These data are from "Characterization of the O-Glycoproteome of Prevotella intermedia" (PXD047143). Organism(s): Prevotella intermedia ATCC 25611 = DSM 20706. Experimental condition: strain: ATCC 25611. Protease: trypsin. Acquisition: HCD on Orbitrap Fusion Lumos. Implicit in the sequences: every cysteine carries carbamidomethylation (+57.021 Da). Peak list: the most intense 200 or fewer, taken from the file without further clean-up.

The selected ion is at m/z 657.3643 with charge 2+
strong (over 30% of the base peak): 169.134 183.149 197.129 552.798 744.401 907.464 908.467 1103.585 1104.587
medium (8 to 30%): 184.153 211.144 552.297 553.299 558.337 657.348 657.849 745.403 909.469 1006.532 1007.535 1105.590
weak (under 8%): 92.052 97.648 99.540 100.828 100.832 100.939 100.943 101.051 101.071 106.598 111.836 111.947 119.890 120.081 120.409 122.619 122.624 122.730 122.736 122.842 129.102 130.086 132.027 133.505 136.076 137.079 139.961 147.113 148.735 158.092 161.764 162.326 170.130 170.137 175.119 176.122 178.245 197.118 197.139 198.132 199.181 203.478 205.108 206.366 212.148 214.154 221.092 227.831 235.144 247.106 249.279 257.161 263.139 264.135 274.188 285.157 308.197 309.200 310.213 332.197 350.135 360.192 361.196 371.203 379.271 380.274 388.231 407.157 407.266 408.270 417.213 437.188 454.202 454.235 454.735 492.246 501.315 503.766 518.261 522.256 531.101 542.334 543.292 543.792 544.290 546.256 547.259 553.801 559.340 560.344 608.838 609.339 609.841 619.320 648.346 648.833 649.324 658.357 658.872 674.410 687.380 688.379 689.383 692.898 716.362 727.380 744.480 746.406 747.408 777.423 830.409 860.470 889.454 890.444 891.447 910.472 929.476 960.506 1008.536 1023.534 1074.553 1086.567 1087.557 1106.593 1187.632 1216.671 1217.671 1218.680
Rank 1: PLPVYGEGLNVR - 99%
Formula: C60H96N16O17 | Calculated monoisotopic mass: 1312.7139 Da | Precursor error: +0.1 ppm | Stretches of unproven order: none
Explained peaks:
ion	m/z
immonium Y	136.08
immonium Y M+1	137.08
y1-NH3	158.09
int. PV-CO	169.13
int. PV-CO M+1	170.14
y1	175.12
y1 M+1	176.12
a2	183.15
a2 M+1	184.15
int. PV	197.13
int. PV M+1	198.13
b2	211.14
b2 M+1	212.15
int. YG	221.09
int. VY-CO	235.14
y2-NH3	257.16
int. VY	263.14
y2	274.19
int. GLN	285.16
b3	308.20
b3 M+1	309.20
int. LPV	310.21
int. YGE	350.14
int. PVY	360.19
int. PVY M+1	361.20
y3-NH3	371.20
a4	379.27
a4 M+1	380.27
y3	388.23
int. YGEG	407.16
b4	407.27
b4 M+1	408.27
int. PVYG	417.21
y8^2+	454.24
y8^2+ M+1	454.74
y4	501.32
y9^2+	503.77
y10-H2O^2+	543.29
y10-H2O^2+ M+1	543.79
y10-H2O^2+ M+2	544.29
int. PVYGE	546.26
int. PVYGE M+1	547.26
y10^2+	552.30
y10^2+ M+1	552.80
y10^2+ M+2	553.30
y10^2+ M+3	553.80
y5	558.34
y5 M+1	559.34
y5 M+2	560.34
y11^2+	608.84
b6-H2O	609.34
y6	687.38
y6 M+1	688.38
y6 M+2	689.38
y7-NH3	727.38
y7	744.40
y7 M+1	745.40
y7 M+2	746.41
y7 M+3	747.41
y8-H2O	889.45
y8-NH3	890.44
y8-NH3 M+1	891.45
y8	907.46
y8 M+1	908.47
y8 M+2	909.47
y8 M+3	910.47
y9	1006.53
y9 M+1	1007.54
y9 M+2	1008.54
y10-NH3	1086.57
y10	1103.59
y10 M+1	1104.59
y10 M+2	1105.59
y10 M+3	1106.59
y11	1216.67
y11 M+1	1217.67
y11 M+2	1218.68